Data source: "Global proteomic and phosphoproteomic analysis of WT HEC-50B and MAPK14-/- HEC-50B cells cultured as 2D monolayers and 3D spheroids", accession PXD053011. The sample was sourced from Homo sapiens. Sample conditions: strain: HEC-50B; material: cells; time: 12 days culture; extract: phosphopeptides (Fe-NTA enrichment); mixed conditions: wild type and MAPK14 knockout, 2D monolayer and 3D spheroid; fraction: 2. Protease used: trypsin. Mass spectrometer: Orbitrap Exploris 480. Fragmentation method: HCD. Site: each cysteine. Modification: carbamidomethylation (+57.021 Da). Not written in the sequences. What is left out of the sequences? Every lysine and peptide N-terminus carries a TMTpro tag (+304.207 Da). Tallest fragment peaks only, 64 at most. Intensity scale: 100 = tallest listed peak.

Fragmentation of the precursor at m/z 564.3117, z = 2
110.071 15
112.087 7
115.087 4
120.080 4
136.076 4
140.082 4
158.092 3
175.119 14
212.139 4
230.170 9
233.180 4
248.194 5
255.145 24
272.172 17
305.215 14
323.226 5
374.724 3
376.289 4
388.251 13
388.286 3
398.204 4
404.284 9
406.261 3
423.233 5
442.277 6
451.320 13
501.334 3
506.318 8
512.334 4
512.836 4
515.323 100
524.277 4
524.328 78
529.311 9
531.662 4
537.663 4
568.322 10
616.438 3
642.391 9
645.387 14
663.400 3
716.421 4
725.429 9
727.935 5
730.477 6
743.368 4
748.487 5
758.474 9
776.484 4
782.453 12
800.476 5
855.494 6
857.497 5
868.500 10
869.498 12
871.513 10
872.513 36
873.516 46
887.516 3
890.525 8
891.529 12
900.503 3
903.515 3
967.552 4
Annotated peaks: 175.119: y1 +R, 272.172: y2 +P, 442.277: y4 +GI, 529.311: y5 +S, 642.391: y6 +I, 743.368: b4, 158.092: y1-NH3, 255.145: y2-NH3, 501.334: b2-H3PO4, 645.387: b4-H3PO4, 758.474: b5-H3PO4, 515.323: p-H3PO4 2+, 112.087: immonium R-NH3, 305.215: cleaved tag
Rank 1: T(ph)ISGIPR (0.98)
Mods: phosphorylation on T1 | Formula: C40[13C]7H84N11[15N]2O16P | Monoisotopic mass: 1126.6072 Da | Intensity explained: 34%